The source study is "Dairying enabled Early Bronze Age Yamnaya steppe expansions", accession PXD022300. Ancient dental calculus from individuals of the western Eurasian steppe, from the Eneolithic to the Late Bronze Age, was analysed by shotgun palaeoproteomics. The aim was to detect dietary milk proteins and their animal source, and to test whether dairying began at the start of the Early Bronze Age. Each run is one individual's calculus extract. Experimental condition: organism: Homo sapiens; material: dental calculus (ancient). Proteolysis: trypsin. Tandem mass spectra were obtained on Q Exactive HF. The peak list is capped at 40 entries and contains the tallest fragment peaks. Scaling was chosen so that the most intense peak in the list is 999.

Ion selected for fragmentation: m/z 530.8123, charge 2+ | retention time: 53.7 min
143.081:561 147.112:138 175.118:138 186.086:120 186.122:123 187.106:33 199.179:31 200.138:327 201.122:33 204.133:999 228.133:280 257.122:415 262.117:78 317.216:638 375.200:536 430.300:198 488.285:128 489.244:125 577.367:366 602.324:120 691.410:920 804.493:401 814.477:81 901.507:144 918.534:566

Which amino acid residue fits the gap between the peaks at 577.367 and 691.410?
The gap is 114.043, which matches asparagine (N), residue mass 114.043.

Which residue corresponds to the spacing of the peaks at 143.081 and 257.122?
The two peaks differ by 114.041; this matches asparagine (N), residue mass 114.043.

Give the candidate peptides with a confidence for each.
AANLNFLIGK (99%)

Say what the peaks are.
[(143.081, "b_2+"), (147.112, "y_1+"), (186.086, "int AN"), (186.122, "y_2-H2O+"), (187.106, "y_2-NH3+"), (200.138, "int NL-CO"), (204.133, "y_2+"), (228.133, "int NL"), (257.122, "b_3+"), (262.117, "int NF"), (317.216, "y_3+"), (375.200, "int LNF"), (430.300, "y_4+"), (488.285, "int LNFL"), (489.244, "int NLNF"), (577.367, "y_5+"), (691.410, "y_6+"), (804.493, "y_7+"), (901.507, "y_8-NH3+"), (918.534, "y_8+")]

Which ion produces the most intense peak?
m/z 204.133 is y_2+: the last 2 residues (GK), charge 1+.

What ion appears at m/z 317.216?
m/z 317.216 is due to y_3+, that is, the last 3 residues (IGK), charge 1+.

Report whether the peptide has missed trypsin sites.
No missed sites.